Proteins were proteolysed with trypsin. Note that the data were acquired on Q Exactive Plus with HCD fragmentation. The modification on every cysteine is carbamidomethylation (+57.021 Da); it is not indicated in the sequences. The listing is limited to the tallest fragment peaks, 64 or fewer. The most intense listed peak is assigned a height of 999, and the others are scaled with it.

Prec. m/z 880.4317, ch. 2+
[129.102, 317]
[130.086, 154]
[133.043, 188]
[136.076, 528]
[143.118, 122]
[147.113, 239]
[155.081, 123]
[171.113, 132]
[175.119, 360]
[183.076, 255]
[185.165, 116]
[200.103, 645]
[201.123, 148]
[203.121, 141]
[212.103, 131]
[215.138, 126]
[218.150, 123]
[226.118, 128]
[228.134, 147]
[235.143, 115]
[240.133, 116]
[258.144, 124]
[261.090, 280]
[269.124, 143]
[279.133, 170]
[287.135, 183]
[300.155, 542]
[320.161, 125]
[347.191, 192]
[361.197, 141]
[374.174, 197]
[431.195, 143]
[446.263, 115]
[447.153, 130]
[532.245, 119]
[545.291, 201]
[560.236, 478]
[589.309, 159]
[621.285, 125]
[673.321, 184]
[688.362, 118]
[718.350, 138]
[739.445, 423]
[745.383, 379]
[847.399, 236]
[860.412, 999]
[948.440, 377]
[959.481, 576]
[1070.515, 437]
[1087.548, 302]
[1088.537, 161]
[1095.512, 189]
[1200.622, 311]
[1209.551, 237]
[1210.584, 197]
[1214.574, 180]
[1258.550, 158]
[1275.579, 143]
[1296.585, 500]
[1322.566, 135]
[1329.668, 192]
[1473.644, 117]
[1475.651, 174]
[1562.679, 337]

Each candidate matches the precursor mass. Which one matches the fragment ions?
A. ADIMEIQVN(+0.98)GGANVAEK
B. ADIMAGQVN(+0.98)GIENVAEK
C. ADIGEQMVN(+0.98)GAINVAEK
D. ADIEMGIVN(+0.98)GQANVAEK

Option A. Compare the matched b and y ions: 13 for A, 6 for B, 4 for C and 6 for D.

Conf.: 0.99
Peak assignments:
- 147.113: y1
- 347.191: y3
- 446.263: y4
- 688.362: y7
- 745.383: y8
- 860.412: y9
- 959.481: y10
- 1200.622: y12
- 1329.668: y13
- 300.155: b3
- 431.195: b4
- 560.236: b5
- 673.321: b6
- 129.102: y1-H2O
- 130.086: y1-NH3
- 258.144: y2-H2O
- 1070.515: y11-NH3
- 1296.585: b13-H2O
- 532.245: a5
- 374.174: int(IME)